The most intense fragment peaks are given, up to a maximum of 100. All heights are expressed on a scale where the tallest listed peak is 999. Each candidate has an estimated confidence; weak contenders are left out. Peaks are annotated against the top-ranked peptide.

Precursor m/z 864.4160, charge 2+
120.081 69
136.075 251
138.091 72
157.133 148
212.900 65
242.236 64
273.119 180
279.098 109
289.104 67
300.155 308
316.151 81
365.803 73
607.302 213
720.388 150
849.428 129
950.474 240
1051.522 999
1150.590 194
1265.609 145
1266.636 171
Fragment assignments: 136.075: imm Y, 157.133: a2, 279.098: int DY, 300.155: b3, 316.151: int DVT, 607.302: y5, 720.388: y6, 849.428: y7, 950.474: y8, 1051.522: y9, 1150.590: y10, 1265.609: y11
Assignment: LADYDVTTEITTTER
Probability correct: 0.99
Lower-ranked matches: none
Modified residues: none
Calculated mass: 1726.8261 Da
Precursor mass error: -5.0 ppm
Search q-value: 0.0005
From protein: Alpha-1,2-mannosidase, putative (SAMN05444388_12123, A0A1M5VYE6)
Taxon: Flavobacterium johnsoniae
Order not shown by the fragments: L1-D3, T11-R15

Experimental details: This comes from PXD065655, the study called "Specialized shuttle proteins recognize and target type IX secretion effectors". The biological material was derived from Flavobacterium johnsoniae. Protease: trypsin. These spectra were measured on Q Exactive Plus. Where isotope peaks gave a fragment's charge, it was converted to its singly charged m/z.